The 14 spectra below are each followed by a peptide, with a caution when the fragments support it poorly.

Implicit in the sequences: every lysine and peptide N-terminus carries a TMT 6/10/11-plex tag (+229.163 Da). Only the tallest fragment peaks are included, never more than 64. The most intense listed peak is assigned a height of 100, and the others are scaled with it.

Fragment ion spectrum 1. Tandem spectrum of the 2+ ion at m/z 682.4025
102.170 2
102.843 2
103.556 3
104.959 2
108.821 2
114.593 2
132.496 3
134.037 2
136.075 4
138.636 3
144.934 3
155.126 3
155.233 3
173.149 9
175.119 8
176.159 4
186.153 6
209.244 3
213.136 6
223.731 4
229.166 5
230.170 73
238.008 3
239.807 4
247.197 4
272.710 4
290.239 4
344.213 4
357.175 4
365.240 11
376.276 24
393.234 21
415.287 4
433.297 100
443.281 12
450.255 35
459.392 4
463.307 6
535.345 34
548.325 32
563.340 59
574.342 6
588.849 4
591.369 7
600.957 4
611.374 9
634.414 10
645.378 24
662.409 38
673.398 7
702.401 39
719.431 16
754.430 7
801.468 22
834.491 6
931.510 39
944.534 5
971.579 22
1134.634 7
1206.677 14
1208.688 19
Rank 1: unassigned
Precursor neutral mass: 1362.790 Da

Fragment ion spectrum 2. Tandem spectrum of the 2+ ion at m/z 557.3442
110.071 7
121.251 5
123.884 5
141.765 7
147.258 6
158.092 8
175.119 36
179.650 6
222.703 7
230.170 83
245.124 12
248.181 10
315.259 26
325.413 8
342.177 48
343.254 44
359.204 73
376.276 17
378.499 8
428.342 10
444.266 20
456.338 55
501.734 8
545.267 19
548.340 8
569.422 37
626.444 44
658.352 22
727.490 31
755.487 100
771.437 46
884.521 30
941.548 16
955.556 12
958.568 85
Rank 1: LIIGEPSR 95%
Formula: C47[13C]4H89N12[15N]O14
Calculated monoisotopic mass: 1112.6756 Da
Intensity explained: 73%
Precursor neutral mass: 1112.674 Da
Assignments:
755.487  b5
230.170  tag ion
359.204  y3
456.338  b2
342.177  y3-NH3
771.437  y7
343.254  b1
626.444  b4
569.422  b3
175.119  y1
727.490  a5
315.259  a1
658.352  y6
545.267  y5
245.124  y2-NH3
428.342  a2
548.340  precursor-H2O 2+
158.092  y1-NH3

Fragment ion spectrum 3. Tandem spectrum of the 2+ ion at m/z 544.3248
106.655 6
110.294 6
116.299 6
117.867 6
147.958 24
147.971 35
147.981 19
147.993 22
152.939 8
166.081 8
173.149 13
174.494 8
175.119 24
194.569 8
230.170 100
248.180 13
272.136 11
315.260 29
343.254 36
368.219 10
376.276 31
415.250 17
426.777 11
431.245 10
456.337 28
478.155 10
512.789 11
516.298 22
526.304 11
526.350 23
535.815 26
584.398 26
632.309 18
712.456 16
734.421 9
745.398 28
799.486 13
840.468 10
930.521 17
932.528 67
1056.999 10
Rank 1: ILQQSNR 85%
Formula: C43[13C]4H83N14[15N]O14
Calculated monoisotopic mass: 1086.6348 Da
Intensity explained: 44%
Protein: Pericentriolar material 1 (PCM1, A0A8C0RNZ4)
Precursor neutral mass: 1086.635 Da
Assignments:
230.170  tag ion
343.254  b1
315.260  a1
745.398  y6
456.337  b2
584.398  b3
535.815  precursor-NH3 2+
175.119  y1
632.309  y5
712.456  b4
799.486  b5
272.136  y2-NH3

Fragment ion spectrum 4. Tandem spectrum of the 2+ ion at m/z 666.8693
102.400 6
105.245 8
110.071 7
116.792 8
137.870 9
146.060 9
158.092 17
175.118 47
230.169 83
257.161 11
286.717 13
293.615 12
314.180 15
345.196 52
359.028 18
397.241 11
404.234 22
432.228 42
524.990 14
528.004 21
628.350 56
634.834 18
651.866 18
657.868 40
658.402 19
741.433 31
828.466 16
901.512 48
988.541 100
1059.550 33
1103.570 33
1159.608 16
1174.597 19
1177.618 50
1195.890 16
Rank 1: DSPVLSSSGVR 98%
Formula: C53[13C]4H98N15[15N]O20
Calculated monoisotopic mass: 1331.7248 Da
Intensity explained: 67%
Protein: Endoplasmic reticulum transmembrane helix translocase (ATP13A1, A0A8P0TQU5)
Precursor neutral mass: 1331.724 Da
Assignments:
988.541  y10
230.169  tag ion
628.350  b4
345.196  b1
901.512  y9
175.118  y1
432.228  b2
657.868  precursor-H2O 2+
1059.550  b9
741.433  b5
404.234  a2
158.092  y1-NH3
828.466  b6
314.180  y3-NH3
257.161  y2-NH3
397.241  int SPVL

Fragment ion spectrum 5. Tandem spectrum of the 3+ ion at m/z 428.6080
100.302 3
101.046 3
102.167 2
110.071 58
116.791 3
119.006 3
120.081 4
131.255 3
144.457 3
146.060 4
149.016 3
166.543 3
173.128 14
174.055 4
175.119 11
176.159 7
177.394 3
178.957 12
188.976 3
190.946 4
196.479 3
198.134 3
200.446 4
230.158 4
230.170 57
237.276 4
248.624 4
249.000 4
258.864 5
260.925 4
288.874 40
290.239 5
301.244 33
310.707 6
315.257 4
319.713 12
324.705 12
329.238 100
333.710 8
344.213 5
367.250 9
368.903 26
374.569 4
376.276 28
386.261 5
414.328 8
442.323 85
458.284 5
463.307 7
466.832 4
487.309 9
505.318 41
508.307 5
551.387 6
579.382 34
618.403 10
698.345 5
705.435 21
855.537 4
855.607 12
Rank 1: VIHSLEK 90%
Formula: C53[13C]8H104N12[15N]2O15
Calculated monoisotopic mass: 1282.8015 Da
Intensity explained: 65%
Protein: Kinesin-like protein KIF15 (KIF15, A0A8C0T7E2)
Precursor neutral mass: 1282.802 Da
Assignments:
329.238  b1
442.323  b2
110.071  imm. H
230.170  tag ion
505.318  y2
579.382  b3
301.244  a1
376.276  y1
705.435  y4
324.705  b4-H2O 2+
618.403  y3
487.309  y2-H2O
333.710  b4 2+
414.328  a2
551.387  a3
344.213  y4-H2O 2+

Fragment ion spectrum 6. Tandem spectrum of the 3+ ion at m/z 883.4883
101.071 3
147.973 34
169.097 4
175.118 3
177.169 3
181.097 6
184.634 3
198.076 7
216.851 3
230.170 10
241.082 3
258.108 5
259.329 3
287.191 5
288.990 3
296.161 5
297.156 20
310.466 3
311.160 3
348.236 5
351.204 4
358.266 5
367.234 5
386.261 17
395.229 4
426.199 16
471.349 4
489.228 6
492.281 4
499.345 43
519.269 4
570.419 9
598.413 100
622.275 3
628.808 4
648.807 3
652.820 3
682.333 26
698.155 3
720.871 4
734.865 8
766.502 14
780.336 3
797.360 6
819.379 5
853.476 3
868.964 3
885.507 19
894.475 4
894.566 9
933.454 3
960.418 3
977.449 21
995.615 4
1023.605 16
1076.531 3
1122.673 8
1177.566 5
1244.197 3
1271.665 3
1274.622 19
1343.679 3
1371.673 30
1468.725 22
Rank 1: not identified
Precursor neutral mass: 2647.443 Da

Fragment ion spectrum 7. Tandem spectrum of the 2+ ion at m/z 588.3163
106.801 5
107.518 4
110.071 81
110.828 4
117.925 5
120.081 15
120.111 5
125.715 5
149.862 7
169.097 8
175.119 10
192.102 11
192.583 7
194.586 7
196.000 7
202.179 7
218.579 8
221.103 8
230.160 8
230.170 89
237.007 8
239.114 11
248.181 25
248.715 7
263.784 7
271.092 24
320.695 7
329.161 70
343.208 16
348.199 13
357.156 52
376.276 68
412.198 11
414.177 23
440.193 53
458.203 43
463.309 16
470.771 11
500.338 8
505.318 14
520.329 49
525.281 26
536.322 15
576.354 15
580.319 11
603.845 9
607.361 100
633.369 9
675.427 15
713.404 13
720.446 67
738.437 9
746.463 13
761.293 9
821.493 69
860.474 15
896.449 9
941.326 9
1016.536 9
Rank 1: none found
Precursor neutral mass: 1174.618 Da

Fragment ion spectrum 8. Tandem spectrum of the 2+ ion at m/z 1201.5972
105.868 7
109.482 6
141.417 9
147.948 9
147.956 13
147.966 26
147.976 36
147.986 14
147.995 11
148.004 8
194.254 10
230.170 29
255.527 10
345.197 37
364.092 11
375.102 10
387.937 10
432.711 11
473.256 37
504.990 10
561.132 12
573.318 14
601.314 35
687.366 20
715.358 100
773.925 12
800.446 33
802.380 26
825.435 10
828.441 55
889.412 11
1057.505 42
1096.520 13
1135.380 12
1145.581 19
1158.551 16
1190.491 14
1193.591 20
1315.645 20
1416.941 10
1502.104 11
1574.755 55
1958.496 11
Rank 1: DQQNLPYGVTPASPSGNSQGR 99%
Formula: C98[13C]4H161N30[15N]O36
Calculated monoisotopic mass: 2401.1825 Da
Intensity explained: 60%
Protein: Serine/threonine-protein kinase MARK2 (MARK2, A0A8C0MX65)
Precursor neutral mass: 2401.180 Da
Assignments:
715.358  b4
828.441  b5
1574.755  y16
1057.505  y11
473.256  b2
345.197  b1
601.314  b3
800.446  a5
230.170  tag ion
802.380  y8
687.366  a4
1145.581  b8
1158.551  y12
573.318  a3
889.412  y9

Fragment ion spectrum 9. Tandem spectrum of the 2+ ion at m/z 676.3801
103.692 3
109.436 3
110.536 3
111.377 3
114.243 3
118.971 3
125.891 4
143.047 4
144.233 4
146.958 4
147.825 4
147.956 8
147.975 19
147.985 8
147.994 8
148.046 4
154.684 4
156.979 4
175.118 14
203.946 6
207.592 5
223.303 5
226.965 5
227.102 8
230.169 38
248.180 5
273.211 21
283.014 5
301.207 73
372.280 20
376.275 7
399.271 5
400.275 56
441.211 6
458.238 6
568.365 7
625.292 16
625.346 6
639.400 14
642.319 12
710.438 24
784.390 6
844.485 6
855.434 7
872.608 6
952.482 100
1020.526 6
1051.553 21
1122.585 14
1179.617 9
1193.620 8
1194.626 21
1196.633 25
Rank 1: AVPAAAPSGPER 99%
Formula: C56[13C]4H99N16[15N]O18
Calculated monoisotopic mass: 1350.7459 Da
Intensity explained: 66%
Precursor neutral mass: 1350.746 Da
Assignments:
952.482  y10
301.207  b1
400.275  b2
230.169  tag ion
710.438  b6
1051.553  y11
273.211  a1
372.280  a2
625.292  y6-NH3
639.400  b5
175.118  y1
642.319  y6
227.102  int PE
855.434  y9
568.365  b4
441.211  y4-NH3
784.390  y8
458.238  y4

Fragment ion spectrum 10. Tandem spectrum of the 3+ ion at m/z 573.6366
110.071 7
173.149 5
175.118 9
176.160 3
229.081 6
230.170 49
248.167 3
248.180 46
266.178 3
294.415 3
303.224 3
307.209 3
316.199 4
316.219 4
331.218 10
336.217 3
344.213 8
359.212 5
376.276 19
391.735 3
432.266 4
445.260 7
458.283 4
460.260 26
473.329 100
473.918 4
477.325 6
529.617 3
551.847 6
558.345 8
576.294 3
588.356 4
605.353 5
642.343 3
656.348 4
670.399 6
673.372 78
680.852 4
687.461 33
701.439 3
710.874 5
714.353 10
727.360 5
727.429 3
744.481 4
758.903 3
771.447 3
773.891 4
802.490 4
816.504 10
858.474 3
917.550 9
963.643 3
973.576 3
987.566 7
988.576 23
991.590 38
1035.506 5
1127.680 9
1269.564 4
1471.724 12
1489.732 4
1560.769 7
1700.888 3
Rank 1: unidentified
Precursor neutral mass: 1717.888 Da

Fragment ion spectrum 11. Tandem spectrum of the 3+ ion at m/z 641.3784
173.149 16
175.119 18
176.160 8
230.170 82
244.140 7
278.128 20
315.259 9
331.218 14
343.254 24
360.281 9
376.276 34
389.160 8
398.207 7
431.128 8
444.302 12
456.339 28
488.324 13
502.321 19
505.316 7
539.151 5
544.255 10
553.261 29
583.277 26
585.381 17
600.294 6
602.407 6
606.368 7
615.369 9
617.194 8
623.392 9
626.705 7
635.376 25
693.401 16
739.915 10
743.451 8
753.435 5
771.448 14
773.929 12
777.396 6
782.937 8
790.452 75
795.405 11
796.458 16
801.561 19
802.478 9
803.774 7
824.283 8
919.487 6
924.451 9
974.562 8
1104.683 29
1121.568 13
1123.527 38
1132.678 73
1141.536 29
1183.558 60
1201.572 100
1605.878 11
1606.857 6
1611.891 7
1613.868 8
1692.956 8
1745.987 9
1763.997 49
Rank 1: no peptide assigned
Precursor neutral mass: 1921.113 Da

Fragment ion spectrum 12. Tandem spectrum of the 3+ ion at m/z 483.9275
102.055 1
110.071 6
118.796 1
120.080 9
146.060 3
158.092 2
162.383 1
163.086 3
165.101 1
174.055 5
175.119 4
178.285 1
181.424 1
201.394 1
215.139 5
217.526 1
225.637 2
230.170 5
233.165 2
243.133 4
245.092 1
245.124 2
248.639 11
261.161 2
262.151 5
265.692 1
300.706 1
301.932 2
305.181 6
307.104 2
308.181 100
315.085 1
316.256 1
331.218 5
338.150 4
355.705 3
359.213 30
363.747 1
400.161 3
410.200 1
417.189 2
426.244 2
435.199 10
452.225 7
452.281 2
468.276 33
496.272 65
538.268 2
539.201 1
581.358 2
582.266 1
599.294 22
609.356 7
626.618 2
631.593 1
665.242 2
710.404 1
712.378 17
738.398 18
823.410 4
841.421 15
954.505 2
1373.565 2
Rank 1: no reliable match
Precursor neutral mass: 1448.761 Da

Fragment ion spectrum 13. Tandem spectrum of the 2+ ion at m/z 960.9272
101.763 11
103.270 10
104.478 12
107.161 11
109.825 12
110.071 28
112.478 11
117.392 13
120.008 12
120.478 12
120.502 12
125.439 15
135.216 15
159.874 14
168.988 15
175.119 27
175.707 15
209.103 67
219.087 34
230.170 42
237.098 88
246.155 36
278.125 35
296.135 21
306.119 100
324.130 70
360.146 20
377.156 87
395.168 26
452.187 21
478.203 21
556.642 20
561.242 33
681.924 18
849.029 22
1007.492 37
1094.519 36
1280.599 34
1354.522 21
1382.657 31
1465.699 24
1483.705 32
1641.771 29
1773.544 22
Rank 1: unassigned
Precursor neutral mass: 1919.840 Da

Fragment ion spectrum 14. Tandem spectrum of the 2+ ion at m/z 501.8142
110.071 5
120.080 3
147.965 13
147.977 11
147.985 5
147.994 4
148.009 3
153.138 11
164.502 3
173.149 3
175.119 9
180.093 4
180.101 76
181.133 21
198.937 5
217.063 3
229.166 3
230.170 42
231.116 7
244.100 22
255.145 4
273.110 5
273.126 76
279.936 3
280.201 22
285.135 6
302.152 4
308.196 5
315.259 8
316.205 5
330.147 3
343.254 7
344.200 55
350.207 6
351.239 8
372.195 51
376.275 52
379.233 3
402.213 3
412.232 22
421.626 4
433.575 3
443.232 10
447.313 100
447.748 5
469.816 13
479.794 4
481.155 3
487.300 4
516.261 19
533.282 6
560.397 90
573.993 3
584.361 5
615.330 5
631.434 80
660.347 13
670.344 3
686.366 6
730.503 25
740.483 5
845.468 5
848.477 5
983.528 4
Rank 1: no confident match
Precursor neutral mass: 1001.614 Da

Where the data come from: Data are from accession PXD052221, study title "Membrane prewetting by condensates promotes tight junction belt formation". The sample analysed here came from Canis lupus familiaris. APEX2 biotin-phenol labelling, SP3 digestion with trypsin, TMT10plex labelling, high-pH fractionation into 6 fractions, nanoLC on Orbitrap Fusion Lumos, data-dependent acquisition. Enzyme used for proteolysis: trypsin. Spectra from Orbitrap Fusion Lumos.